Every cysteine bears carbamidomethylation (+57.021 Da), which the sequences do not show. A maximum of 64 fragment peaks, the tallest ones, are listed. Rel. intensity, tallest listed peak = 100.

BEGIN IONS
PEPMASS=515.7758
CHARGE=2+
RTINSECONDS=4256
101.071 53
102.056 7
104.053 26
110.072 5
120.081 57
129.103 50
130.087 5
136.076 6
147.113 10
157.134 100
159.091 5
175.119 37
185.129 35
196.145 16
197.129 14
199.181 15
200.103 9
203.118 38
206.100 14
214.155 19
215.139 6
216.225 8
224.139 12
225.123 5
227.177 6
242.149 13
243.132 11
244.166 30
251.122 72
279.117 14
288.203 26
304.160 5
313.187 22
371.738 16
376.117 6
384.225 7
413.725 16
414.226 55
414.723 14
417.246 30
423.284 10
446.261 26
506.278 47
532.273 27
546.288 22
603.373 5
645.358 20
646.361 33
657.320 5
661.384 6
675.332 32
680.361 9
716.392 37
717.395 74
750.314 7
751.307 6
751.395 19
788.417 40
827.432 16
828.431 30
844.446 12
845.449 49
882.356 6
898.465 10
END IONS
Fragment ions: a1+ = 102.06, y1+ = 175.12, a2+ = 215.14, b2-H2O+ = 225.12, b2+ = 243.13, y2+ = 288.20, y3+ = 417.25, y4+ = 546.29, y6+ = 788.42
Candidate peptides:
#1 ELELEEIR: 60%
#2 ELLEEEIR: 25%
These differ by one swap of neighbours.

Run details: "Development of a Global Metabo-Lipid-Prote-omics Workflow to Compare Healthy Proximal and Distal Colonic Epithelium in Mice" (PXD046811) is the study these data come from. The sample derives from Mus musculus. Recorded for this sample: genotype: wild type; health: healthy. The sample was digested using trypsin. These are HCD spectra acquired on Q Exactive HF-X.